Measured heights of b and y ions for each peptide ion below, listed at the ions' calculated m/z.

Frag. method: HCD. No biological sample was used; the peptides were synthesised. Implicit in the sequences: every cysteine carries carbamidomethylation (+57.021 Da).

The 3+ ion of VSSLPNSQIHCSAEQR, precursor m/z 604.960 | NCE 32
175.119[2.0] y1+, 187.108[8.0] b2+
274.140[4.0] b3+, 303.178[7.0] y2+
432.220[1.0] y3+, 444.193[3.0] y7++
500.735[1.0] y8++, 503.257[2.0] y4+
590.289[5.0] y5+, 608.280[10.0] y10++
665.302[9.0] y11++, 713.828[100.0] y12++
750.320[13.0] y6+, 770.370[6.0] y13++
813.886[7.0] y14++, 857.402[9.0] y15++
887.379[23.0] y7+, 1000.463[8.0] y8+
1128.521[3.0] y9+, 1215.553[4.0] y10+
1329.596[2.0] y11+, 1426.649[3.0] y12+

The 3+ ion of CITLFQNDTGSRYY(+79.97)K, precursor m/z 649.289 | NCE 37
147.113[49.0] y1+, 274.122[66.0] b2+
375.170[66.0] b3+, 390.142[30.0] y2+
477.708[41.0] y7++, 553.206[18.0] y3+
592.243[24.0] y9++, 656.272[14.0] y10++
709.307[12.0] y4+, 729.806[80.0] y11++
786.348[31.0] y12++, 796.339[13.0] y5+
836.872[19.0] y13++, 853.360[70.0] y6+
954.408[95.0] y7+, 1069.435[74.0] y8+
1183.478[100.0] y9+, 1458.605[23.0] y11+

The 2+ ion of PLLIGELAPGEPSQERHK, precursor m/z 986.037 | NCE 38
147.113[9.0] y1+, 211.144[100.0] b2+
324.228[56.0] b3+, 440.273[9.0] y3+
623.376[11.0] b6+, 736.460[5.0] b7+
881.459[38.0] y7+, 1010.501[5.0] y8+
1067.523[5.0] y9+, 1164.576[59.0] y10+
1235.613[19.0] y11+, 1348.697[8.0] y12+
1534.761[18.0] y14+, 1647.845[4.0] y15+

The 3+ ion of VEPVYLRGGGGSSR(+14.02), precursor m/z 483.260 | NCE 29
229.118[9.0] b2+, 374.196[1.0] y8++
430.738[4.0] y9++, 512.270[42.0] y10++
561.804[21.0] y11++, 591.284[2.0] y7+
610.331[100.0] y12++, 674.852[3.0] y13++

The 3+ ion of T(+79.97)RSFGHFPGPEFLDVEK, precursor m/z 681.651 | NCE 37
147.113[55.0] y1+, 276.155[35.0] y2+
375.224[32.0] y3+, 383.655[14.0] b6++
488.753[50.0] y8++, 490.251[45.0] y4+
565.790[63.0] y10++, 603.335[29.0] y5+
639.324[9.0] y11++, 750.403[61.0] y6+
879.446[32.0] y7+, 976.499[62.0] y8+
1033.520[96.0] y9+, 1130.573[100.0] y10+

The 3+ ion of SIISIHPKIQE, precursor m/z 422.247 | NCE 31
148.060[9.0] y1+, 201.123[49.0] b2+
276.119[10.0] y2+, 314.207[4.0] b3+
376.208[45.0] y6++, 389.203[9.0] y3+
432.751[8.0] y7++, 476.267[35.0] y8++
517.298[11.0] y4+, 532.809[56.0] y9++
614.351[100.0] y5+, 751.410[21.0] y6+
864.494[3.0] y7+, 951.526[8.0] y8+

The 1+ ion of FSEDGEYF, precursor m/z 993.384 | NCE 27
166.086[16.3] y1+, 235.108[52.2] b2+
329.150[98.9] y2+, 364.150[30.4] b3+
458.192[3.3] y3+, 479.177[89.1] b4+
515.214[3.3] y4+, 536.199[32.6] b5+
630.241[4.3] y5+, 665.241[100.0] b6+
759.283[13.0] y6+, 828.305[54.3] b7+
846.315[6.5] y7+

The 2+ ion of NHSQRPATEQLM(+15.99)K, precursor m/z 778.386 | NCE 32
147.113[13.0] y1+, 252.109[67.0] b2+
294.148[47.0] y2+, 339.141[12.0] b3+
407.232[21.0] y3+, 511.244[13.0] b9++
575.273[100.0] b10++, 623.301[42.0] b5+
631.815[76.0] b11++, 705.333[36.0] b12++
1021.481[44.0] b9+, 1149.540[39.0] b10+
1262.624[45.0] b11+, 1304.663[22.0] y11+

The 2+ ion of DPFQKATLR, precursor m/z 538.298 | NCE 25
175.119[1.0] y1+, 213.087[2.0] b2+
360.155[2.0] b3+, 389.251[1.0] y3+
432.259[9.0] y7++, 460.288[4.0] y4+
480.785[100.0] y8++, 488.214[2.0] b4+
588.383[6.0] y5+, 716.441[6.0] y6+
863.510[3.0] y7+

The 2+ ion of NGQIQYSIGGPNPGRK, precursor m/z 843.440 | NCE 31
147.113[22.0] y1+, 300.130[100.0] b3+
413.214[47.0] b4+, 457.288[40.0] y4+
637.336[7.0] y12++, 668.384[8.0] y6+
693.878[11.0] y13++, 704.336[10.0] b6+
725.405[24.0] y7+, 782.427[88.0] y8+
786.418[32.0] y15++, 895.511[23.0] y9+
982.543[73.0] y10+, 1145.606[79.0] y11+
1273.665[77.0] y12+, 1386.749[28.0] y13+

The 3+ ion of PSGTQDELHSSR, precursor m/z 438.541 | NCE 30
175.119[9.0] y1+, 185.092[18.0] b2+
242.114[3.0] b3+, 243.625[31.0] y4++
262.151[12.0] y2+, 300.167[14.0] y5++
343.161[4.0] b4+, 349.183[72.0] y3+
364.688[7.0] y6++, 422.201[8.0] y7++
471.220[3.0] b5+, 483.220[1.0] b9++
486.242[100.0] y4+, 536.755[22.0] y9++
565.265[43.0] y10++, 570.252[1.0] b11++
586.247[19.0] b6+, 599.326[40.0] y5+
608.781[84.0] y11++, 715.289[7.0] b7+
728.369[29.0] y6+, 828.373[3.0] b8+
843.396[58.0] y7+, 971.454[21.0] y8+
1072.502[2.0] y9+

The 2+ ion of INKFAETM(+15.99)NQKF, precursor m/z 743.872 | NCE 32
228.134[43.7] b2+, 294.181[57.8] y2+
356.229[32.4] b3+, 503.298[95.8] b4+
536.283[18.3] y4+, 574.335[25.3] b5+
630.308[29.6] y10++, 687.330[21.1] y11++
703.377[40.8] b6+, 784.366[38.0] y6+
913.408[52.1] y7+, 984.445[100.0] y8+
1131.514[83.1] y9+, 1259.609[25.3] y10+

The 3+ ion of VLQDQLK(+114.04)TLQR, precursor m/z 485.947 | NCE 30
175.119[18.0] y1+, 213.160[23.0] b2+
303.178[23.0] y2+, 341.218[4.0] b3+
380.227[13.0] y5++, 416.262[26.0] y3+
436.769[10.0] y6++, 456.245[6.0] b4+
500.799[3.0] y7++, 517.309[100.0] y4+
558.312[8.0] y8++, 584.304[5.0] b5+
622.341[16.0] y9++, 678.883[19.0] y10++
697.388[3.0] b6+, 759.447[51.0] y5+
872.531[20.0] y6+, 1000.590[12.0] y7+
1115.617[16.0] y8+